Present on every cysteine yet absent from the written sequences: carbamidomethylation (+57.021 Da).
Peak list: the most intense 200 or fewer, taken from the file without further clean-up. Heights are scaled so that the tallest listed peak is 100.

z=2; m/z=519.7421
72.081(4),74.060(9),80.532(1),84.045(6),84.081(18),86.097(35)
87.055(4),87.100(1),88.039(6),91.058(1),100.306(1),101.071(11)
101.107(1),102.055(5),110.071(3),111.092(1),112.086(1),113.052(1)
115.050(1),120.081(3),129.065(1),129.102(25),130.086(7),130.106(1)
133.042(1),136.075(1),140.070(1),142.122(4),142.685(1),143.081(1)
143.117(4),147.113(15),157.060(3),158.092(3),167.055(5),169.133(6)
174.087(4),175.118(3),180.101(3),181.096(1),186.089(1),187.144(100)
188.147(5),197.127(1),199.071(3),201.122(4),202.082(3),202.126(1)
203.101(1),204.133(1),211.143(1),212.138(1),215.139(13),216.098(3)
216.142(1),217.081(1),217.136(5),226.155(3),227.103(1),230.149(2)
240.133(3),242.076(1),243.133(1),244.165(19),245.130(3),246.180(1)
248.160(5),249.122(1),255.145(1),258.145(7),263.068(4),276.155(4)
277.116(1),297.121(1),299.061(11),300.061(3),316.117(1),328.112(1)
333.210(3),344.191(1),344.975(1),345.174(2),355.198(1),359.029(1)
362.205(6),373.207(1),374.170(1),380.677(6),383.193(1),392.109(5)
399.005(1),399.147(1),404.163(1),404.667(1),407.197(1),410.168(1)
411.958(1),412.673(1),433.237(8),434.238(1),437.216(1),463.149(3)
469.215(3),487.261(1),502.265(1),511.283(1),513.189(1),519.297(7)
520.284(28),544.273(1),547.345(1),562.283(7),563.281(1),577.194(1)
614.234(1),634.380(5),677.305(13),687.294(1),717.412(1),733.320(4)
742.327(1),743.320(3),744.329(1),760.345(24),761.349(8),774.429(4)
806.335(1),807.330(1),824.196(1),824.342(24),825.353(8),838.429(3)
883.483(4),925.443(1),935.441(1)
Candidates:
#1 TIM[+15.9949]DEANTK - 99%
Modified residues: oxidation on M3
Formula: C41H71N11O18S
Share of listed intensity explained: 63%
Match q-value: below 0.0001
Protein's organism: Mytilus edulis
Neutral mass: 1037.470 Da
Stretches of unproven order: none
Identified fragments: 74.060 -> a(1), 84.045 -> immonium E-H2O, 84.081 -> immonium K-NH3, 86.097 -> immonium L/I, 87.055 -> immonium N, 87.100 -> immonium L/I iso1, 88.039 -> immonium D, 101.107 -> immonium K, 102.055 -> immonium E, 129.102 -> y(1)-H2O, 130.086 -> y(1)-NH3, 130.106 -> y(1)-H2O iso1, 147.113 -> y(1), 158.092 -> int. AN-CO, 186.089 -> int. AN, 187.144 -> a(2), 188.147 -> a(2) iso1, 197.127 -> b(2)-H2O, 215.139 -> b(2), 216.098 -> int. NT, 216.142 -> b(2) iso1, 230.149 -> y(2)-H2O, 248.160 -> y(2), 263.068 -> int. M[+15.9949]D, 344.191 -> y(3)-H2O, 345.174 -> y(3)-NH3, 362.205 -> y(3), 380.677 -> y(7)-CH4SO 2+, 392.109 -> int. M[+15.9949]DE, 404.163 -> y(7)-NH3 2+, 404.667 -> y(7)-NH3 2+ iso1, 412.673 -> y(7) 2+, 433.237 -> y(4), 434.238 -> y(4) iso1, 437.216 -> y(8)-CH4SO 2+, 463.149 -> int. M[+15.9949]DEA, 469.215 -> y(8) 2+, 544.273 -> y(5)-H2O, 562.283 -> y(5), 677.305 -> y(6), 760.345 -> y(7)-CH4SO, 761.349 -> y(7)-CH4SO iso1, 806.335 -> y(7)-H2O, 824.342 -> y(7), 825.353 -> y(7) iso1

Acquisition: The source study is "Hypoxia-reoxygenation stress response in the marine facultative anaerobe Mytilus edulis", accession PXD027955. Sample organism: Mytilus edulis. The sample: material: digestive gland mitochondria; extract: phosphoprotein enrichment; treatment: normoxic control. The protease here was trypsin. The mass spectrometer used for acquisition was Q Exactive.